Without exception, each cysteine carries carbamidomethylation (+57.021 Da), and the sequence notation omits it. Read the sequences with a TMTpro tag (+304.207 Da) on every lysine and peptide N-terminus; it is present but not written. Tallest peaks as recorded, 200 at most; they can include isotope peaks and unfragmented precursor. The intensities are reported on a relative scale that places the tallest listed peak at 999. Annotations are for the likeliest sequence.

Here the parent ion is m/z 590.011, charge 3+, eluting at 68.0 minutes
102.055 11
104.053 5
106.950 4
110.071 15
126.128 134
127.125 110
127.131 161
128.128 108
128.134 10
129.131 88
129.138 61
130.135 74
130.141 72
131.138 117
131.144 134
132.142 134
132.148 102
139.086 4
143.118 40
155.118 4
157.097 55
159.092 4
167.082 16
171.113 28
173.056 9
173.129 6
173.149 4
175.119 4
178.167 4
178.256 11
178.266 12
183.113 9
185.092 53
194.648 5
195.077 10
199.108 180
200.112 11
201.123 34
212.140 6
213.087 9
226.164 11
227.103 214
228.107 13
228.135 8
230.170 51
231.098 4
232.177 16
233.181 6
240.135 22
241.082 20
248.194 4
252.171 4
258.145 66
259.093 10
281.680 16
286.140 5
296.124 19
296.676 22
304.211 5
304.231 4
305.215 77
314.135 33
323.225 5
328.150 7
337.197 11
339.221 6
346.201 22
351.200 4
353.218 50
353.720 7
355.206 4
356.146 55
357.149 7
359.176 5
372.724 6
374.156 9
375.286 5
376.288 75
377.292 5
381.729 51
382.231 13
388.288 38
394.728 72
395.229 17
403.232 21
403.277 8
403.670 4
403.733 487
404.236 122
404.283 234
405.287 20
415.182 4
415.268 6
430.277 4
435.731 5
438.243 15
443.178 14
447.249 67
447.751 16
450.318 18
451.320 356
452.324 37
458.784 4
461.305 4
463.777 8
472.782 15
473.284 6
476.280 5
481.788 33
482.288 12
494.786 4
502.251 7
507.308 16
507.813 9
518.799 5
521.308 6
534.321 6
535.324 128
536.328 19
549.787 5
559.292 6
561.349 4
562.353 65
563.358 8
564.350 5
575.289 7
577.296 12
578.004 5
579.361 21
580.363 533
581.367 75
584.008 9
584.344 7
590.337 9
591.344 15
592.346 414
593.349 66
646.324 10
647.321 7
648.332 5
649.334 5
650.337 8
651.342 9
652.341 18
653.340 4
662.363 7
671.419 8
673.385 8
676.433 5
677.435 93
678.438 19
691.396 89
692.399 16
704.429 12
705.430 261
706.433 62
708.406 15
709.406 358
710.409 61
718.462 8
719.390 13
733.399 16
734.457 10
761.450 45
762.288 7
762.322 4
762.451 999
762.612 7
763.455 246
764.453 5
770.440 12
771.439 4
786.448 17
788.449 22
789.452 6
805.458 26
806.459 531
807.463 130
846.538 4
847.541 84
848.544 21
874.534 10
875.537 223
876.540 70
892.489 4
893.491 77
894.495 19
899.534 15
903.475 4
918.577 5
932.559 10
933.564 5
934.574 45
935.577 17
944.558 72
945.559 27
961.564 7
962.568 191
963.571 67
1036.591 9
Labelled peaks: y1 = 451.32 | y1 2+ = 226.16 | y2 = 580.36 | y3 = 709.41 | y3 2+ = 355.21 | y4 = 806.46 | y4 2+ = 403.73 | y5 = 893.49 | y5 2+ = 447.25 | b1 = 404.28 | b2 = 535.32 | b3 = 592.35 | b4 = 705.43 | b5 = 762.45 | b6 = 875.54 | b7 = 962.57 | y2-H2O = 562.35 | y2-H2O 2+ = 281.68 | y3-H2O = 691.40 | y3-H2O 2+ = 346.20 | y4-H2O = 788.45 | y4-H2O 2+ = 394.73 | y5-H2O 2+ = 438.24 | y6-H2O 2+ = 494.79 | b7-H2O = 944.56 | a1 = 376.29 | a3 = 564.35 | a4 = 677.44 | a5 = 734.46 | a6 = 847.54 | a7 = 934.57 | prec-H2O 3+ = 584.01 | internal-GL-CO = 143.12 | internal-SP-CO = 157.10 | internal-SP-H2O = 167.08 | internal-GL = 171.11 | internal-LS-CO = 173.13 | internal-LS-H2O = 183.11 | internal-SP = 185.09 | internal-PE-CO = 199.11 | internal-LS = 201.12 | internal-PE = 227.10 | internal-GLG = 228.14 | internal-EE-CO = 231.10 | internal-GLS-H2O = 240.14 | internal-EE-H2O = 241.08 | internal-GLS = 258.15 | internal-EE = 259.09 | internal-SPE-H2O = 296.12 | internal-SPE = 314.14 | internal-PEE = 356.15 | internal-MGLG = 359.18 | internal-SPEE = 443.18 | Imm-E = 102.06 | Imm-M = 104.05 | whole tag = 305.22 | reporter ion = 126.13 | reporter ion = 127.13 | reporter ion = 127.13 | reporter ion = 128.13 | reporter ion = 128.13 | reporter ion = 129.13 | reporter ion = 129.14 | reporter ion = 130.14 | reporter ion = 130.14 | reporter ion = 131.14 | reporter ion = 131.14 | reporter ion = 132.14 | reporter ion = 132.15 | internal-PE-CO iso1 = 200.11 | internal-PE iso1 = 228.11 | internal-PEE iso1 = 357.15 | a1 iso1 = 377.29 | y4-H2O 2+ iso1 = 395.23 | y4 2+ iso1 = 404.24 | b1 iso1 = 405.29 | y5 2+ iso1 = 447.75 | y1 iso1 = 452.32 | b2 iso1 = 536.33 | y2-H2O iso1 = 563.36 | y2 iso1 = 581.37 | prec-H2O 3+ iso1 = 584.34 | b3 iso1 = 593.35 | a4 iso1 = 678.44 | y3-H2O iso1 = 692.40 | b4 iso1 = 706.43 | y3 iso1 = 710.41 | b5 iso1 = 763.46 | b5 iso2 = 764.45 | y4-H2O iso1 = 789.45 | y4 iso1 = 807.46 | a6 iso1 = 848.54 | b6 iso1 = 876.54 | y5 iso1 = 894.50 | a7 iso1 = 935.58 | b7-H2O iso1 = 945.56 | b7 iso1 = 963.57
Peptide matches:
- VMGLGLSPEEK (prob. 0.99)
PTMs: only the fixed ones
Formula: C66[13C]14H136N14[15N]4O23S
Calculated mass: 1767.0098 Da
Backbone bonds with an ion: 10 of 10
Observed mass: 1767.011 Da

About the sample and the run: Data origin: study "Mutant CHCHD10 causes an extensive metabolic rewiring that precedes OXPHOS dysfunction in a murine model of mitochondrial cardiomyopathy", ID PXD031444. Origin (species): Mus musculus. Sample conditions: material: heart. The enzyme used for digestion was trypsin. Mass spectrometer: Orbitrap Fusion Lumos. Fragmentation method: HCD.